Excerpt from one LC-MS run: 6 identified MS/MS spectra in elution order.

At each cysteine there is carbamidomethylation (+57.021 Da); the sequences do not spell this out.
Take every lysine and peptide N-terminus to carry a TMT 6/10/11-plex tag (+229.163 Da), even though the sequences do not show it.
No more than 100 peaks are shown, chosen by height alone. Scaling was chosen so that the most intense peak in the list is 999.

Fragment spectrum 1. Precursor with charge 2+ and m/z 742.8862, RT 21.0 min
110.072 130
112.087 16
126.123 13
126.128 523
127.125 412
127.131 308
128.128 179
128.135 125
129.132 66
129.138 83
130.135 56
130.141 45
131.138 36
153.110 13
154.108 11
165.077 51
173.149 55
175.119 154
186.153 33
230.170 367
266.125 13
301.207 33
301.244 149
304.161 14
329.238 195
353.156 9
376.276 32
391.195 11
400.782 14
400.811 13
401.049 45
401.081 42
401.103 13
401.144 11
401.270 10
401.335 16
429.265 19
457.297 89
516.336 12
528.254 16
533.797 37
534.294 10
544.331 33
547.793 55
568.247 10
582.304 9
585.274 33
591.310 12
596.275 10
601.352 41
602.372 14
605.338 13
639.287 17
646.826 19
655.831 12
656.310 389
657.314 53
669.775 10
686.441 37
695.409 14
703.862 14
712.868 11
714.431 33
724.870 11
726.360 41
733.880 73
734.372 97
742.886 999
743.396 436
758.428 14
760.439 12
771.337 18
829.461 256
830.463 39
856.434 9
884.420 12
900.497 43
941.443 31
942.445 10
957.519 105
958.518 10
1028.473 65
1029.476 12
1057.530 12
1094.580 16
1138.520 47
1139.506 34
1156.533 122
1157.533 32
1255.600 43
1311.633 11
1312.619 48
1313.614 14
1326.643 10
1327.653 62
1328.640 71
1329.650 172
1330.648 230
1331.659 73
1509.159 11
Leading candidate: VQSGLDAGHSER (almost certain, 99%)
Error: -0.2 ppm
Bond coverage: 11 of 11
Protein match: Alpha-crystallin A chain (Cryaa, P24623)
Protein positions: 169-180
Ion assignments: 175.12 is y1, 304.16 is y2, 391.20 is y3, 528.25 is y4, 585.27 is y5, 656.31 is y6, 771.34 is y7, 884.42 is y8, 941.44 is y9, 1028.47 is y10, 1156.53 is y11, 329.24 is b1, 457.30 is b2, 544.33 is b3, 601.35 is b4, 714.43 is b5, 829.46 is b6, 900.50 is b7, 957.52 is b8, 1094.58 is b9, 547.79 is b9(2+), 591.31 is b10(2+), 655.83 is b11(2+), 568.25 is y5-17, 639.29 is y6-17, 1138.52 is y11-18, 1139.51 is y11-17, 582.30 is b10-18(2+), 646.83 is b11-18(2+), 301.24 is a1, 516.34 is a3, 686.44 is a5, 733.88 is precursor-18(2+), 734.37 is precursor-17(2+), 742.89 is precursor(2+), 266.13 is AGH internal, 353.16 is AGHS internal, 110.07 is imm. H, 112.09 is imm. R-17, 230.17 is intact tag, 126.12 is reporter ion, 126.13 is reporter ion, 127.13 is reporter ion, 127.13 is reporter ion, 128.13 is reporter ion, 128.14 is reporter ion, 129.13 is reporter ion, 129.14 is reporter ion, 130.14 is reporter ion, 130.14 is reporter ion, 131.14 is reporter ion, 657.31 is y6 M+1, 830.46 is b6 M+1, 942.45 is y9 M+1, 958.52 is b8 M+1, 1029.48 is y10 M+1, 1157.53 is y11 M+1

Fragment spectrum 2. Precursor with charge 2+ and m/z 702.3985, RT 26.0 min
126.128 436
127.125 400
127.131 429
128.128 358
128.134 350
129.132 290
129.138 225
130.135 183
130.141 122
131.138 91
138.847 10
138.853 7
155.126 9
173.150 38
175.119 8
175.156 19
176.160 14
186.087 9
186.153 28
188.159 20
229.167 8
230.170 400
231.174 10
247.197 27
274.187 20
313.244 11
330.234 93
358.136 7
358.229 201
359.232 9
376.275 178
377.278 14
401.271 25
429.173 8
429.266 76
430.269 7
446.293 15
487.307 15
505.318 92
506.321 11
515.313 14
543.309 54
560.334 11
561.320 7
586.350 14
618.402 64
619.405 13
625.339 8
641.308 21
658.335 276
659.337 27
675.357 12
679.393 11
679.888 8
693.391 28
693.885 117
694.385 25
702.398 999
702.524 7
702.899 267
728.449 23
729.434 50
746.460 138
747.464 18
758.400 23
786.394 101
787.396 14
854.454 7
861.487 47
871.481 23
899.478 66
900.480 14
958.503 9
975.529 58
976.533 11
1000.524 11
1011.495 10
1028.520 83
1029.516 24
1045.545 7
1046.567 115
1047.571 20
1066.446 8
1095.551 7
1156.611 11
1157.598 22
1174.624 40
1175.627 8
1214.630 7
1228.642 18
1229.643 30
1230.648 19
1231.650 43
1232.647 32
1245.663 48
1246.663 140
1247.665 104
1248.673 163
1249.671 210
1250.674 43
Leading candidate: QANDQLEK (almost certain, 99%)
Error: +0.2 ppm
Bond coverage: 7 of 7
Protein match: Rab GTPase-binding effector protein 1 (Rabep1, O35550)
Protein positions: 566-573
Ion assignments: 376.28 is y1, 505.32 is y2, 618.40 is y3, 746.46 is y4, 861.49 is y5, 975.53 is y6, 1046.57 is y7, 358.23 is b1, 429.27 is b2, 543.31 is b3, 658.34 is b4, 786.39 is b5, 899.48 is b6, 1028.52 is b7, 487.31 is y2-18, 728.45 is y4-18, 729.43 is y4-17, 958.50 is y6-17, 641.31 is b4-17, 1011.50 is b7-17, 330.23 is a1, 401.27 is a2, 515.31 is a3, 758.40 is a5, 871.48 is a6, 1000.52 is a7, 693.39 is precursor-18(2+), 693.89 is precursor-17(2+), 702.40 is precursor(2+), 186.09 is AN internal, 358.14 is NDQ internal, 429.17 is ANDQ internal, 230.17 is intact tag, 126.13 is reporter ion, 127.13 is reporter ion, 127.13 is reporter ion, 128.13 is reporter ion, 128.13 is reporter ion, 129.13 is reporter ion, 129.14 is reporter ion, 130.14 is reporter ion, 130.14 is reporter ion, 131.14 is reporter ion, 231.17 is intact tag M+1, 359.23 is b1 M+1, 377.28 is y1 M+1, 430.27 is b2 M+1, 506.32 is y2 M+1, 619.41 is y3 M+1, 659.34 is b4 M+1, 694.39 is precursor-17(2+) M+1, 702.90 is precursor(2+) M+1, 747.46 is y4 M+1, 787.40 is b5 M+1, 900.48 is b6 M+1, 976.53 is y6 M+1, 1029.52 is b7 M+1, 1047.57 is y7 M+1

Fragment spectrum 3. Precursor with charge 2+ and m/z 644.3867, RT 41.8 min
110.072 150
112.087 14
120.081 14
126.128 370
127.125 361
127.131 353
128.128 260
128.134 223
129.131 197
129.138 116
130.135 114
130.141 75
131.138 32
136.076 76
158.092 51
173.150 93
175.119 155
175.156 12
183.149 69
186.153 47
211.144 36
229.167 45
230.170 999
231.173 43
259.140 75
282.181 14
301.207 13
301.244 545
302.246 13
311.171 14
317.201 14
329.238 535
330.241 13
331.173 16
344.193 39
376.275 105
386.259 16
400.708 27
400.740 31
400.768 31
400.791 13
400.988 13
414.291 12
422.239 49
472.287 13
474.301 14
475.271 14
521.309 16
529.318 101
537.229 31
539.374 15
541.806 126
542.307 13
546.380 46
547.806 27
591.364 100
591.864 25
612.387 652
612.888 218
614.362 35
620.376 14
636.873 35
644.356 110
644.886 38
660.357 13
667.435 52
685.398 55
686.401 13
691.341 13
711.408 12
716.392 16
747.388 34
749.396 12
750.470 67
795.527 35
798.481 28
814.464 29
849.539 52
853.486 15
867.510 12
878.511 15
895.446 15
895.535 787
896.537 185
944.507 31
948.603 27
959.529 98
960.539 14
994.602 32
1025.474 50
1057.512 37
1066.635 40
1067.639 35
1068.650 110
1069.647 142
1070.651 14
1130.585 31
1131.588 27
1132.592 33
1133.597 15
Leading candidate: VPIAGM(+15.99)VVTR (almost certain, 99%)
Error: +0.4 ppm
Bond coverage: 5 of 9
Ion assignments: 175.12 is y1, 474.30 is y4, 311.17 is y5(2+), 749.40 is y7, 959.53 is y9, 329.24 is b1, 539.37 is b3, 667.44 is b5, 814.46 is b6, 158.09 is y1-17, 259.14 is y2-17, 614.36 is y6-64, 660.36 is y6-18, 331.17 is y6-17(2+), 685.40 is y7-64, 798.48 is y8-64, 750.47 is b6-64, 849.54 is b7-64, 895.54 is b7-18, 948.60 is b8-64, 994.60 is b8-18, 301.24 is a1, 612.39 is precursor-64(2+), 282.18 is PIA internal, 112.09 is imm. R-17, 230.17 is intact tag, 126.13 is reporter ion, 127.13 is reporter ion, 127.13 is reporter ion, 128.13 is reporter ion, 128.13 is reporter ion, 129.13 is reporter ion, 129.14 is reporter ion, 130.14 is reporter ion, 130.14 is reporter ion, 131.14 is reporter ion, 231.17 is intact tag M+1, 302.25 is a1 M+1, 330.24 is b1 M+1, 612.89 is precursor-64(2+) M+1, 686.40 is y7-64 M+1, 896.54 is b7-18 M+1, 960.54 is y9 M+1
Looks chimeric with: ALDMSYDHKPEDEVELAR [z=4] - 414.29 is b2, 529.32 is b3, 716.39 is y6, 747.39 is b5, 1025.47 is b7, 1057.51 is y9

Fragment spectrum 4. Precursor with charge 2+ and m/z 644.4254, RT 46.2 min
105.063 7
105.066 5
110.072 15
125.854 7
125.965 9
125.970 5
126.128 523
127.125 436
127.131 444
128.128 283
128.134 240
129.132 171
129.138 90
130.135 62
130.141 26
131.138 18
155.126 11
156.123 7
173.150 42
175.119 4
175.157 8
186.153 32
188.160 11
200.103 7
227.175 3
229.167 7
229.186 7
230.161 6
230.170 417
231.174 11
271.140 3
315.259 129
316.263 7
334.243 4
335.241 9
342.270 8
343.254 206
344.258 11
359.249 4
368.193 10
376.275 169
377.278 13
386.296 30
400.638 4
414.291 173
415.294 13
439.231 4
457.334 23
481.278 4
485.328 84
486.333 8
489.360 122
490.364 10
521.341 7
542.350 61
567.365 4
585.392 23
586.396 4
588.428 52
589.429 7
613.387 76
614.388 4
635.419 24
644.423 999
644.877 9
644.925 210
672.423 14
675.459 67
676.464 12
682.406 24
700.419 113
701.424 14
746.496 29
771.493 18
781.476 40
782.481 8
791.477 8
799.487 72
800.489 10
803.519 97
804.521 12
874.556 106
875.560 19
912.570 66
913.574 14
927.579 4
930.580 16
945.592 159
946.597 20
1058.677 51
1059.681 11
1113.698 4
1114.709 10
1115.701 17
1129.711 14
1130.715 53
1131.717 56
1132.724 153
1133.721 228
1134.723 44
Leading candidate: LAAGASVLK (almost certain, 99%)
Error: +2.7 ppm
Bond coverage: 8 of 8
Ion assignments: 376.28 is y1, 489.36 is y2, 588.43 is y3, 675.46 is y4, 746.50 is y5, 803.52 is y6, 874.56 is y7, 945.59 is y8, 343.25 is b1, 414.29 is b2, 485.33 is b3, 542.35 is b4, 613.39 is b5, 700.42 is b6, 799.49 is b7, 912.57 is b8, 359.25 is y1-17, 927.58 is y8-18, 682.41 is b6-18, 781.48 is b7-18, 315.26 is a1, 386.30 is a2, 457.33 is a3, 585.39 is a5, 672.42 is a6, 771.49 is a7, 635.42 is precursor-18(2+), 644.42 is precursor(2+), 200.10 is AAG internal, 271.14 is AAGA internal, 230.17 is intact tag, 126.13 is reporter ion, 127.13 is reporter ion, 127.13 is reporter ion, 128.13 is reporter ion, 128.13 is reporter ion, 129.13 is reporter ion, 129.14 is reporter ion, 130.14 is reporter ion, 130.14 is reporter ion, 131.14 is reporter ion, 231.17 is intact tag M+1, 316.26 is a1 M+1, 344.26 is b1 M+1, 377.28 is y1 M+1, 415.29 is b2 M+1, 486.33 is b3 M+1, 490.36 is y2 M+1, 586.40 is a5 M+1, 589.43 is y3 M+1, 614.39 is b5 M+1, 644.93 is precursor(2+) M+1, 676.46 is y4 M+1, 701.42 is b6 M+1, 782.48 is b7-18 M+1, 800.49 is b7 M+1, 804.52 is y6 M+1, 875.56 is y7 M+1, 913.57 is b8 M+1, 946.60 is y8 M+1

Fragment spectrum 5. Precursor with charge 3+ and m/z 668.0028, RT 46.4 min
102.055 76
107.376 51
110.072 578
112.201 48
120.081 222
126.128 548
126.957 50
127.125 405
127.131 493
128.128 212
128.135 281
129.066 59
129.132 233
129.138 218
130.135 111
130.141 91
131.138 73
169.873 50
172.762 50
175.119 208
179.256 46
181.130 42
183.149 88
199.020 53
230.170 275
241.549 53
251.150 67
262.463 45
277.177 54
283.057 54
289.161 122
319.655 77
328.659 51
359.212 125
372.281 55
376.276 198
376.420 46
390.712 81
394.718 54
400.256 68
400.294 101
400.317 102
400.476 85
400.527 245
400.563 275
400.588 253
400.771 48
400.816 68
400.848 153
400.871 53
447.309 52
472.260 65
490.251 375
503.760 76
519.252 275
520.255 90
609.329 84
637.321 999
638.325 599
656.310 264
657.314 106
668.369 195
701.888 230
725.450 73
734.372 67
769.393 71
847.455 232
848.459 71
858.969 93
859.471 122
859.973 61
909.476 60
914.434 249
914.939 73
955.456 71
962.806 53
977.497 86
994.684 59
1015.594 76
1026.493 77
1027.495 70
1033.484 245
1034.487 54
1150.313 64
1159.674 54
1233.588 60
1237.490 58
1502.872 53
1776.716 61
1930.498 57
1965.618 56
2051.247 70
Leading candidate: EMFPIEAGEIHTENR (almost certain, 99%)
Error: +1.8 ppm
Bond coverage: 12 of 14
Ion assignments: 175.12 is y1, 289.16 is y2, 519.25 is y4, 656.31 is y5, 328.66 is y5(2+), 769.39 is y6, 955.46 is y8, 1026.49 is y9, 359.21 is b1, 490.25 is b2, 637.32 is b3, 734.37 is b4, 847.46 is b5, 1233.59 is b9, 914.43 is b14(2+), 319.66 is y5-18(2+), 609.33 is a3, 129.07 is AG internal, 251.15 is IH internal, 102.06 is imm. E, 110.07 is imm. H, 120.08 is imm. F, 230.17 is intact tag, 126.13 is reporter ion, 127.13 is reporter ion, 127.13 is reporter ion, 128.13 is reporter ion, 128.14 is reporter ion, 129.13 is reporter ion, 129.14 is reporter ion, 130.14 is reporter ion, 130.14 is reporter ion, 131.14 is reporter ion, 520.26 is y4 M+1, 638.33 is b3 M+1, 657.31 is y5 M+1, 848.46 is b5 M+1, 914.94 is b14(2+) M+1, 1027.50 is y9 M+1

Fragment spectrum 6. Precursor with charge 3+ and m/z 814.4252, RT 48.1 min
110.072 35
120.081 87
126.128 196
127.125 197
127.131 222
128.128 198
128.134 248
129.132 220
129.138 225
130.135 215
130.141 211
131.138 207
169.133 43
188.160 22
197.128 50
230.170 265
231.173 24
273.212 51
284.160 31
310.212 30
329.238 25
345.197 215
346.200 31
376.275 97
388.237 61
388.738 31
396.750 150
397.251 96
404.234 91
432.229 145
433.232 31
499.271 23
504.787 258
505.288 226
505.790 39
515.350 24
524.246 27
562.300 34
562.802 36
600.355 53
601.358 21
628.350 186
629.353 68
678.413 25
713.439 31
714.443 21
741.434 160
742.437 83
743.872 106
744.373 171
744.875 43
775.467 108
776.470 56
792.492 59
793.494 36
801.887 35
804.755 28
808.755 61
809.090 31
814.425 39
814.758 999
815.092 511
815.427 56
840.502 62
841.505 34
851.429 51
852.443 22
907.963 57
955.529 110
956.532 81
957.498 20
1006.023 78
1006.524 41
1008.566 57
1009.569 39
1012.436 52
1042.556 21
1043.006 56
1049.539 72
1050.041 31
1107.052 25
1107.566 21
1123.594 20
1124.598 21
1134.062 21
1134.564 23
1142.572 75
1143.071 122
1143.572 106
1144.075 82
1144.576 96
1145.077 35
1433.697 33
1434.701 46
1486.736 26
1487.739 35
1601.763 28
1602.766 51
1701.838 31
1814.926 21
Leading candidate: DSPVLVDSFEDSEPYRK (almost certain, 99%)
Error: +0.4 ppm
Bond coverage: 11 of 16
Protein match: Histidine-rich glycoprotein (Hrg, Q99PS8)
Protein positions: 138-154
Ion assignments: 376.28 is y1, 792.49 is y4, 396.75 is y4(2+), 1008.57 is y6, 504.79 is y6(2+), 1123.59 is y7, 562.30 is y7(2+), 1486.74 is y10, 743.87 is y10(2+), 1601.76 is y11, 345.20 is b1, 432.23 is b2, 628.35 is b4, 741.43 is b5, 840.50 is b6, 955.53 is b7, 1042.56 is b8, 1433.70 is b11, 515.35 is y2-17, 678.41 is y3-17, 775.47 is y4-17, 388.24 is y4-17(2+), 404.23 is a2, 600.36 is a4, 713.44 is a5, 808.76 is precursor-17(3+), 814.43 is precursor(3+), 169.13 is PV-28 internal, 197.13 is PV internal, 284.16 is SPV internal, 310.21 is PVL internal, 120.08 is imm. F, 230.17 is intact tag, 126.13 is reporter ion, 127.13 is reporter ion, 127.13 is reporter ion, 128.13 is reporter ion, 128.13 is reporter ion, 129.13 is reporter ion, 129.14 is reporter ion, 130.14 is reporter ion, 130.14 is reporter ion, 131.14 is reporter ion, 231.17 is intact tag M+1, 346.20 is b1 M+1, 388.74 is y4-17(2+) M+1, 397.25 is y4(2+) M+1, 433.23 is b2 M+1, 505.29 is y6(2+) M+1, 505.79 is y6(2+) M+2, 562.80 is y7(2+) M+1, 601.36 is a4 M+1, 629.35 is b4 M+1, 714.44 is a5 M+1, 742.44 is b5 M+1, 744.37 is y10(2+) M+1, 744.88 is y10(2+) M+2, 776.47 is y4-17 M+1, 793.49 is y4 M+1, 809.09 is precursor-17(3+) M+1, 841.51 is b6 M+1, 956.53 is b7 M+1, 1009.57 is y6 M+1, 1124.60 is y7 M+1, 1434.70 is b11 M+1, 1487.74 is y10 M+1, 1602.77 is y11 M+1

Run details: Organism of origin: Rattus norvegicus. Thermal proteome profiling is applied to tissues from animals dosed with the histone deacetylase inhibitor panobinostat, and to whole blood, to map proteome-wide thermal stability and organ-specific target and off-target engagement. Samples heated across a temperature range are multiplexed with TMT10 labels, so each run holds several temperature points. Proteins were cut into peptides with trypsin. Data were collected with HCD fragmentation on Q Exactive.